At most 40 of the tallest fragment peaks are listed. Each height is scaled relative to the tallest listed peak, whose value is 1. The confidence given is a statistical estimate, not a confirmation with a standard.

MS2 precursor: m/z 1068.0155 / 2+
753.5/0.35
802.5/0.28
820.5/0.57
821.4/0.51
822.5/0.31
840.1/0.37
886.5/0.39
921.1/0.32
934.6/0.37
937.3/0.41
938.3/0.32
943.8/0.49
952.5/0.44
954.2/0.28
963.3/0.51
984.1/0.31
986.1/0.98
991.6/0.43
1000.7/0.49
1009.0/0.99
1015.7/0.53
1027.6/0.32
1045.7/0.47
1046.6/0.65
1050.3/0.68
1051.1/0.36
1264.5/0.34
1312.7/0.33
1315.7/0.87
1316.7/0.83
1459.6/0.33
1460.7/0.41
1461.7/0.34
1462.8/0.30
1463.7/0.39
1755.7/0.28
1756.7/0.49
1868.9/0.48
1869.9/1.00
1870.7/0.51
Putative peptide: VYGIDKPLEEGNPDDILTM(+15.99) (secure, 99%)
Modified residues: oxidation on M19
Error: +1.1 ppm
Measured neutral mass: 2134.016 Da
Annotation: y7 (820.5), y8 (934.6), y9 (991.6), y13 (1459.6), y17++ (937.3), b8 (886.5), b9 (1015.7), b12 (1315.7), b16 (1755.7), b17 (1868.9), y7-H2O (802.5), b12 13C (1316.7)

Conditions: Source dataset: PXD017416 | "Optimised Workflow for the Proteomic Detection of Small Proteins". Digestion protease: trypsin. Spectra were acquired by CID fragmentation. Fragment masses are of low resolution, good to about 0.5 m/z.